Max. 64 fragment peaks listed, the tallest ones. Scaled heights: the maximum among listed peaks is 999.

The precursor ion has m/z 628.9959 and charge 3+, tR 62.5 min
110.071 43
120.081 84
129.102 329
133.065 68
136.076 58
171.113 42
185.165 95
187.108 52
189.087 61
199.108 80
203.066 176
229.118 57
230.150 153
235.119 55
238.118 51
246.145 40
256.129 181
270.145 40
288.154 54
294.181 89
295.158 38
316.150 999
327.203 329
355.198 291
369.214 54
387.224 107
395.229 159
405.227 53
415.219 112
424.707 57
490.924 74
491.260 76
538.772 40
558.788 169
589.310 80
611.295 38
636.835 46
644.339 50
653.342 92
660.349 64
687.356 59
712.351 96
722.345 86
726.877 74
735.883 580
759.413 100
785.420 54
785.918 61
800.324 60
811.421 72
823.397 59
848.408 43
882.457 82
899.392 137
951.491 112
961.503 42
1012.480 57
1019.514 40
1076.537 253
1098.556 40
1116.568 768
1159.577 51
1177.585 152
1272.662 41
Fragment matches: 294.181 = y(2) +KF; 395.229 = y(3) +T; 712.351 = y(6) +TTD; 811.421 = y(7) +V; 882.457 = y(8) +A; 1019.514 = y(9) +H; 1116.568 = y(10) +P; 558.788 = y(10)^2; 1272.662 = y(12) +GV; 636.835 = y(12)^2; 687.356 = y(13)^2 +T; 735.883 = y(14)^2 +P; 785.420 = y(15)^2 +V; 203.066 = b(2) +SD; 316.150 = b(3) +L; 415.219 = b(4) +V; 1098.556 = y(10)-H2O; 726.877 = y(14)-H2O^2; 288.154 = a(3); 387.224 = a(4); 171.113 = int(AV); 199.108 = int(PT); 229.118 = int(DL); 230.150 = int(TK); 235.119 = int(PH); 238.118 = int(PTG-H2O); 256.129 = int(PTG); 355.198 = int(VPTG); 405.227 = int(VPHA); 589.310 = int(PTGVPH); 110.071 = immonium H; 120.081 = immonium F; 785.918 = y(15)^2 iso1
Likeliest peptide: SDLVPTGVPHAVTTDTKF
Match confidence: almost certain
Modified residues: none | Formula: C84H133N21O28 | Theoretical neutral mass: 1883.9629 Da | Intensity explained: 64% | Bonds covered: 12 of 17 | From protein: Cytochrome P450 2C8 (CYP2C8, P10632) | Order taken from the database: S1-D2, G7-V8, T13-D15, K17-F18

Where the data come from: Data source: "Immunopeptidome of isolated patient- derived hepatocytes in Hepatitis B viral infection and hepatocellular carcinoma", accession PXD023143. This sample is of Homo sapiens origin. The sample: extract: HLA-I bound peptides (immunoprecipitation). Note that the peptides were measured with no protease digestion. The mass spectrometer used was Orbitrap Fusion Lumos, with HCD as the fragmentation method.